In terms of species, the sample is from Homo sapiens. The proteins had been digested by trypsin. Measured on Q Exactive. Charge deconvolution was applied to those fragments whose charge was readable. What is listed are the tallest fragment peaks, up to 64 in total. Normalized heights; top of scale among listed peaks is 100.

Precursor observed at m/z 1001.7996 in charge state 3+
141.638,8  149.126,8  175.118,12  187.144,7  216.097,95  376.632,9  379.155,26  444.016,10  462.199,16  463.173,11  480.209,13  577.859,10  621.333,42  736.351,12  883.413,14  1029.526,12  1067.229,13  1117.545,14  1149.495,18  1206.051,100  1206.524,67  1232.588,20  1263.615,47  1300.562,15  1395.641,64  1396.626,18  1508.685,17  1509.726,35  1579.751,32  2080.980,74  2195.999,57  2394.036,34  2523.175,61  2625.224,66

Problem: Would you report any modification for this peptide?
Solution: No, none to report.

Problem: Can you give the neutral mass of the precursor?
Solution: 3002.377 Da. Working: subtract the proton mass 1.00728 from the m/z, then multiply by 3.

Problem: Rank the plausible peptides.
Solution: {"TNYTLNTDSLDWALYDHLMDFLADR": "99%"}

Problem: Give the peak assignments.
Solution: y1 (175.118); b2 (216.097); b3 (379.155); b4-H2O (462.199); b4 (480.209); y5 (621.333); y6 (736.351); y14^2 (883.413); y9 (1117.545); y20^2 (1206.051); y10 (1232.588); y11 (1395.641); y13 (1579.751); y17 (2080.980); y18 (2195.999); y20-NH3 (2394.036); y22 (2625.224)